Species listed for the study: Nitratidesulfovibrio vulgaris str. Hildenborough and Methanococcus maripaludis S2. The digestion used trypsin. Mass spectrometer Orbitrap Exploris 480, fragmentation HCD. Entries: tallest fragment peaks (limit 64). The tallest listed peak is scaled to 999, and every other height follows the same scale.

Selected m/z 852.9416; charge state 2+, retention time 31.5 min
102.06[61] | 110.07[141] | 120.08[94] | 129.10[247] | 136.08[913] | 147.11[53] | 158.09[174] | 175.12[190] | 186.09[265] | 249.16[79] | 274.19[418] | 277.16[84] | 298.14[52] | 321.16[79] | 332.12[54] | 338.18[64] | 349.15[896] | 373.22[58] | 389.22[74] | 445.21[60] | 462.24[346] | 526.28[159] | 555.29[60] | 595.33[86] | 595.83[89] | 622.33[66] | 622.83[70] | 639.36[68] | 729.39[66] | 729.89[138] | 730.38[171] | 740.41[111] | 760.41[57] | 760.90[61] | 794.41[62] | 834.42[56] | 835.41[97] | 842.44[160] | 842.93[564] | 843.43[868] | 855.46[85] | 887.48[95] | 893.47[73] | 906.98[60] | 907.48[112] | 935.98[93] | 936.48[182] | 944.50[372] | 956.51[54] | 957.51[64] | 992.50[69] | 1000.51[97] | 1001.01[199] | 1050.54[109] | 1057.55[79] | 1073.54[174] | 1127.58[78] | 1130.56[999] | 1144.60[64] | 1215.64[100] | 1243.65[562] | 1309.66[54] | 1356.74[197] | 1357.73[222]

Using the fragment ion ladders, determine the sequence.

The precursor, m/z 852.9416 with charge state 2+, has neutral mass 1703.869 Da.

For the y series, read from the C-terminus and start from water plus a proton (19.018):
y1 175.12: +156.10 = R
y2 274.19: +99.07 = V
y3 389.22: +115.03 = D
y4 526.28: +137.06 = H
y5 639.36: +113.08 = L/I
y6 740.41: +101.05 = T
y7 887.48: +147.07 = F
y8 944.50: +57.02 = G
y9 1073.54: +129.04 = E
y10 1130.56: +57.02 = G
y11 1243.65: +113.09 = L/I
y12 1356.74: +113.09 = L/I
Delta (MH+ - last y): 348.14 = a gap that this step does not resolve

b series read N-terminus first; origin at a proton (1.007):
b2 186.09: +185.08 = a gap that may be A + N, or G + Q (this step gives no order)
b3 349.15: +163.06 = Y
b4 462.24: +113.09 = L/I

Together the steps give <gap 185.08>YLLGEGFTLHDVR, with each open stretch written as its mass. Read L as L or I.

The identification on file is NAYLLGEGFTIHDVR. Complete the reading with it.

185.08 Da is NA, whose residues add up to 185.080.
The peptide's calculated mass is 1703.863 Da.

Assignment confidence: 0.99
Annotated peaks: 102.06: imm(E); 110.07: imm(H); 120.08: imm(F); 136.08: imm(Y); 158.09: a2; 175.12: y1; 186.09: b2; 249.16: int YL-CO; 274.19: y2; 277.16: int YL; 321.16: a3; 332.12: b3-NH3; 349.15: b3; 389.22: y3; 445.21: b4-NH3; 462.24: b4; 526.28: y4; 622.33: y11 2+; 622.83: y11 2+ isotope; 639.36: y5; 740.41: y6; 760.41: y13 2+; 760.90: y13 2+ isotope; 887.48: y7; 944.50: y8; 1073.54: y9; 1130.56: y10; 1243.65: y11; 1356.74: y12; 1357.73: y12 isotope